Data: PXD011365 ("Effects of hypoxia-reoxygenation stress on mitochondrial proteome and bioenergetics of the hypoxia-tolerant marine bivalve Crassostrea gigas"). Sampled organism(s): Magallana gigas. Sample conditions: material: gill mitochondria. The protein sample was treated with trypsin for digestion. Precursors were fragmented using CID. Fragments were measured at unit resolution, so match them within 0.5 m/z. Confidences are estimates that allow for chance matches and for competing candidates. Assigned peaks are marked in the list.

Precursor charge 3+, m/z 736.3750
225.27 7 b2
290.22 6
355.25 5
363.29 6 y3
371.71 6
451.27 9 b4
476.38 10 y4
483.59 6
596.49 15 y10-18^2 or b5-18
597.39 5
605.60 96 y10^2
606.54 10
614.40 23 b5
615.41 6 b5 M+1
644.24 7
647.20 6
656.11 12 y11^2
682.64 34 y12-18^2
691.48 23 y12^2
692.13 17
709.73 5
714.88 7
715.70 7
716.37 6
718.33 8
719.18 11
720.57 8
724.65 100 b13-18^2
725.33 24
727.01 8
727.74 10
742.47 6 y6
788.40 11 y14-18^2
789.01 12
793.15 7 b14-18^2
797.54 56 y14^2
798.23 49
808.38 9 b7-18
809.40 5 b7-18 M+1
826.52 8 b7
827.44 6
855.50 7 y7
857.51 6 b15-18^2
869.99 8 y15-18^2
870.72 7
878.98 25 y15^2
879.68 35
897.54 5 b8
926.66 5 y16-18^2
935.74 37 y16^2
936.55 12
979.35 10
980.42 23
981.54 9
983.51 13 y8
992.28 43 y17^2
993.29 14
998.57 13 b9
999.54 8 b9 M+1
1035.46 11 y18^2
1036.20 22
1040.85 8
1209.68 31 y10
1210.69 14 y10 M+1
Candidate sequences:
1. HSILYPDATPEQIHELTSR: 0.99
Modifications: none; Formula: C97H151N27O32; Bond coverage: 13 of 18